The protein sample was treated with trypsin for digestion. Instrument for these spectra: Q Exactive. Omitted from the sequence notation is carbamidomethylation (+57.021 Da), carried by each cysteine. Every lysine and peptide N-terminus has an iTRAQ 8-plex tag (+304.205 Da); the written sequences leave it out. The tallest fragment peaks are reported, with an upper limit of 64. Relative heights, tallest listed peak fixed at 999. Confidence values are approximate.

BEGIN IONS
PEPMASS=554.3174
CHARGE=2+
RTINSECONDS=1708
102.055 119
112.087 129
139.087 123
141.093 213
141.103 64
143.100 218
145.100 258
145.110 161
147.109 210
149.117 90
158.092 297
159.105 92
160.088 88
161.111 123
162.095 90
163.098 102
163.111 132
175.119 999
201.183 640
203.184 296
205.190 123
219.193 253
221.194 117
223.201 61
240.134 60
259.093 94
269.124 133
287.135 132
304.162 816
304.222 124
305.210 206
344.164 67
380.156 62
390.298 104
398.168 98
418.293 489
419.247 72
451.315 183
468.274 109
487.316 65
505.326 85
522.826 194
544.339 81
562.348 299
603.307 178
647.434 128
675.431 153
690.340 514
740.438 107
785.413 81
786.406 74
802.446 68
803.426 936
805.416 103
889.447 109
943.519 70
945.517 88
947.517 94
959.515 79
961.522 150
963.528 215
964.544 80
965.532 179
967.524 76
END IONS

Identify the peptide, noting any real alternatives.
LSGIEER - very strong

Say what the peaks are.
175.119: y1; 304.162: y2; 690.340: y6; 418.293: b1; 562.348: b3; 158.092: y1-NH3; 305.210: intact tag; 603.307: y5; 675.431: b4; 287.135: y2-NH3; 112.087: imm R-NH3; 647.434: a4; 102.055: imm E; 390.298: a1; 505.326: b2; 544.339: b3-H2O; 487.316: b2-H2O